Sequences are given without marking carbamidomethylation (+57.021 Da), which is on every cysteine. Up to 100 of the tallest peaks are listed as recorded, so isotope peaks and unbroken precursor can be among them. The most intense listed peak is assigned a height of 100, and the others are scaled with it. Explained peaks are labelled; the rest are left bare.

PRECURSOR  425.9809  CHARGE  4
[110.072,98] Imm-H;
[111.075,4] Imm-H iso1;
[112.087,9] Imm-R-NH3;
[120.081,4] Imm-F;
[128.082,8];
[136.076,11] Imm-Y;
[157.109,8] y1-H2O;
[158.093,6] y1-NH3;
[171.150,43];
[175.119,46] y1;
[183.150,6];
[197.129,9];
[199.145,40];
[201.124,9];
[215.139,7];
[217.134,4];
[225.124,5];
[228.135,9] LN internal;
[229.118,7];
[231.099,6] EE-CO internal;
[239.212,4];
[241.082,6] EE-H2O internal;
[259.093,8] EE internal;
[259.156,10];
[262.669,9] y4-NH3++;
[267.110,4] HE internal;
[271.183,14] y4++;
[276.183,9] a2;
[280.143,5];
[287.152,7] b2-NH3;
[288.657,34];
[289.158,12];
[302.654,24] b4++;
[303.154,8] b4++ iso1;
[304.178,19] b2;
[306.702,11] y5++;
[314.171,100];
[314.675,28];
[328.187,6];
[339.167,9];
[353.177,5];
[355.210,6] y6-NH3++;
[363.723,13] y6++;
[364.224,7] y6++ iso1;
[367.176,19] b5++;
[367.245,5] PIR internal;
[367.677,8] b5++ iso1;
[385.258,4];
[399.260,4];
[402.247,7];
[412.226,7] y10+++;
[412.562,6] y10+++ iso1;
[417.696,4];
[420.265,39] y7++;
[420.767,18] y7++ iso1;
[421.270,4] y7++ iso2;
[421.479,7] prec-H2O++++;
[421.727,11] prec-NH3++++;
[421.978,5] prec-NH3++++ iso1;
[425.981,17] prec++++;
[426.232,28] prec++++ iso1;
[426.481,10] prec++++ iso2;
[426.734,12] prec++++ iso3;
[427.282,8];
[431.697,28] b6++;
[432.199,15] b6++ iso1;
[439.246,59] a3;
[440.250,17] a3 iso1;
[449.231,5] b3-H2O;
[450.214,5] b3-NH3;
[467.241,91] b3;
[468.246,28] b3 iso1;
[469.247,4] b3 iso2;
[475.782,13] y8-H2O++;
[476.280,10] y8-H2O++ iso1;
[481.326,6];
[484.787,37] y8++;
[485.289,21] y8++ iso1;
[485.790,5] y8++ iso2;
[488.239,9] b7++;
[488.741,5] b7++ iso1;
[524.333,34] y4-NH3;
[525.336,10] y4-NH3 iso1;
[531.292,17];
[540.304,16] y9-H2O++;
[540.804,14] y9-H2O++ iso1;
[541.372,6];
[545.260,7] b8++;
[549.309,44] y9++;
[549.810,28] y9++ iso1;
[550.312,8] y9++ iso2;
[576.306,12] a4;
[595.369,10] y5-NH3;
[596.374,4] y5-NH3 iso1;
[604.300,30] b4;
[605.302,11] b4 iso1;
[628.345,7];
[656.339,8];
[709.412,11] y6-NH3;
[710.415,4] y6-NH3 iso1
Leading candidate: RFYHEELNAPIRR
Confidence: near certain
Other candidates: none
Mods: none | Chemical formula: C76H117N25O20 | Monoisotopic mass: 1699.8907 Da | Explained intensity: 73% | Species: Homo sapiens | Precursor neutral mass: 1699.894 Da | Stretches of unproven order: R1-F2, P10-R12

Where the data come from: Source organism: Homo sapiens. The data were collected using HCD fragmentation.